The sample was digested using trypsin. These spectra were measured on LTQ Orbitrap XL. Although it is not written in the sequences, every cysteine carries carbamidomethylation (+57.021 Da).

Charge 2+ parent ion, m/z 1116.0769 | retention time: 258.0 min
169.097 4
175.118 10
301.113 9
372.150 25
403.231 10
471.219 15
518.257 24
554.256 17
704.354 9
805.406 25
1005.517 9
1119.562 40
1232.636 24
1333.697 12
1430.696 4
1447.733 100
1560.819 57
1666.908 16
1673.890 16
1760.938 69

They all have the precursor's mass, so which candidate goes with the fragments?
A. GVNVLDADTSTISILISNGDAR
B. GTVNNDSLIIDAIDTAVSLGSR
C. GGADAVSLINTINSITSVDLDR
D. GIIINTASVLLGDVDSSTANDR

Answer: C (GGADAVSLINTINSITSVDLDR). Matched b and y ions by option: 1 for A, 1 for B, 16 for C and 1 for D.

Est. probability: 99%
Peak annotations:
175.12,y1
301.11,b4
372.15,b5
403.23,y3
471.22,b6
518.26,y4
704.35,y6
805.41,y7
1005.52,y9
1119.56,y10
1232.64,y11
1333.70,y12
1430.70,y13-NH3
1447.73,y13
1560.82,y14
1673.89,y15
1760.94,y16